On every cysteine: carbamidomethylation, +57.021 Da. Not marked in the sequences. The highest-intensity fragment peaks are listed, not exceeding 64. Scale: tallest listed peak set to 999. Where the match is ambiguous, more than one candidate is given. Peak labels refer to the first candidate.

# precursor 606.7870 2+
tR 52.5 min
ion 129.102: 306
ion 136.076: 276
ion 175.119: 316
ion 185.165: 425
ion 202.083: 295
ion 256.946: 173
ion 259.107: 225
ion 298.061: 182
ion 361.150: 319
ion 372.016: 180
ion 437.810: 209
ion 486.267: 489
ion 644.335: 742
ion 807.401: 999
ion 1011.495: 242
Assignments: 175.119 -> y1, 486.267 -> y4, 644.335 -> y6, 807.401 -> y7, 1011.495 -> y9, 202.083 -> b2, 259.107 -> b3, 136.076 -> imm(Y)
Sequences that fit: {"SNGFYSAPVDR": "99%"}
Formula: C53H77N15O18
Precursor mass error: +1.9 ppm
Bonds covered: 6 of 10
Protein match: Phosphoserine aminotransferase (RvY_02228-1, A0A1D1UTL1)
Residues: 299-309
Precursor neutral mass: 1211.559 Da
Order not fixed by the main ion series: S1-N2, S6-A7, P8-D10

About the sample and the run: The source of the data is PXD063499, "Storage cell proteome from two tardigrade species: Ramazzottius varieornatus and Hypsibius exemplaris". Species in the dataset: Ramazzottius varieornatus and Hypsibius exemplaris. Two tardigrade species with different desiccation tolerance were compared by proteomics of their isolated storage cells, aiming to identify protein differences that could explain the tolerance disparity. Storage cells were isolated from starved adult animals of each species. Sample details: material: storage cells; treatment: starved 48 h. Digestion was done with trypsin. How were the spectra acquired? On Orbitrap Exploris 480, using HCD.